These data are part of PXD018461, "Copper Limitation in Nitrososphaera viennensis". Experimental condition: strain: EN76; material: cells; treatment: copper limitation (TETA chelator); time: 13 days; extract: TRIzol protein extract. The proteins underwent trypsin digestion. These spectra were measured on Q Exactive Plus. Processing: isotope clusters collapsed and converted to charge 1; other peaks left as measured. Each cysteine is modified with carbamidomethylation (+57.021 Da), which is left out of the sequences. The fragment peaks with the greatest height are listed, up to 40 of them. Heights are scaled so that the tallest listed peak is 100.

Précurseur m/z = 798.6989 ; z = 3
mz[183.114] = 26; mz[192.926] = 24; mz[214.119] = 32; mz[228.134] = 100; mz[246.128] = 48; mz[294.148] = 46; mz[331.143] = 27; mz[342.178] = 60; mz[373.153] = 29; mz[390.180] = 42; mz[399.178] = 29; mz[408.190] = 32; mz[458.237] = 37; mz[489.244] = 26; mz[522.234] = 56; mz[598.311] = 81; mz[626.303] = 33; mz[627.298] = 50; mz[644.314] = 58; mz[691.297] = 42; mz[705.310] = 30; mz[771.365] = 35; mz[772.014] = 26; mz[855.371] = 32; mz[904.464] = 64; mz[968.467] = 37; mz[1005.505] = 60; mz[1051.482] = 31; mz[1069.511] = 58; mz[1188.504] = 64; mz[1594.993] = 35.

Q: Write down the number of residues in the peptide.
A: Residue count: 21.

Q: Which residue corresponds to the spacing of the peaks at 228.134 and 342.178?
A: That is a gap of 114.044, so it matches asparagine (N) (residue mass 114.043).

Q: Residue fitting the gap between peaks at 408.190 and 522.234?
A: Subtraction gives 114.044, which matches the residue mass of asparagine (N) (114.043).

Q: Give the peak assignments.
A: b3 (228.134); a6 (598.311); b12 (1188.504); y7-CH4SO (904.464); b4 (342.178); y5-CH4SO (644.314); y8 (1069.511); y4 (522.234); y2 (294.148); b9-H2O++ (390.180); y7 (968.467); y4-CH4SO (458.237); b6 (626.303); y3 (408.190); y6 (855.371); VN internal (214.119); NFH internal (399.178); b5 (489.244)

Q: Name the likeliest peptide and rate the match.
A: GAVNFHGGGYNNHTLFWNNM[+15.9949]K
ID confidence: 99%